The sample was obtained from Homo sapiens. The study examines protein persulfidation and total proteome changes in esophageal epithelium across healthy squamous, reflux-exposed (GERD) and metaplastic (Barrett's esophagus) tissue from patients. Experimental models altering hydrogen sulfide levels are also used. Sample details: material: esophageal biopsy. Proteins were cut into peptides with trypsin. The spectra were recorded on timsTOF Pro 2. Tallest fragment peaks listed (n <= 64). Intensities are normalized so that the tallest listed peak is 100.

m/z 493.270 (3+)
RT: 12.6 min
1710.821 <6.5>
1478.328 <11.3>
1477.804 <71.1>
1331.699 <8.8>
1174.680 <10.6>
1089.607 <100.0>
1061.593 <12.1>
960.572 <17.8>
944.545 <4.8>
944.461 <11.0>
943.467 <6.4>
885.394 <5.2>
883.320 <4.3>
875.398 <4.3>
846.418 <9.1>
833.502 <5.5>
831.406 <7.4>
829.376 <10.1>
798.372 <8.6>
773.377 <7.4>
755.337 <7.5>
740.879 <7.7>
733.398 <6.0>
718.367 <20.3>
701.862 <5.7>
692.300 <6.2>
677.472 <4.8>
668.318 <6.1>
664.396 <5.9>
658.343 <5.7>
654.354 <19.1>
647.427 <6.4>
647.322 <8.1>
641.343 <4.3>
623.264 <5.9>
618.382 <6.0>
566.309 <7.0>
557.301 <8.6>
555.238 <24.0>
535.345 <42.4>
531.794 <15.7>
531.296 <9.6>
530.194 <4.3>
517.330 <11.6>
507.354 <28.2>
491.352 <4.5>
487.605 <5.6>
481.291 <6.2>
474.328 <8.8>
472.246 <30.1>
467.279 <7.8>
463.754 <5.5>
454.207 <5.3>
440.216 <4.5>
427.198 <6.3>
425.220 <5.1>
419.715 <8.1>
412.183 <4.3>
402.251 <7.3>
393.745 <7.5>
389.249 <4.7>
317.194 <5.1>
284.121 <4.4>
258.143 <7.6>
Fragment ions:
| m/z | ion |
|---|---|
| 258.143 | y2-18 |
| 472.246 | y8^2 |
| 487.605 | parent-17^3 |
| 507.354 | a4 |
| 517.330 | b4-18 |
| 535.345 | b4 |
| 555.238 | internal PQAEE |
| 647.322 | y5 |
| 718.367 | y6 |
| 846.418 | y7 |
| 943.467 | y8 |
| 1331.699 | b11 |
| 1477.804 | parent |
Ranking:
1) RLKHPQAEEIEK [fairly confident]
Calculated monoisotopic mass: 1476.8049 Da
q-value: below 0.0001
Organism: Homo sapiens
Precursor neutral mass: 1476.788 Da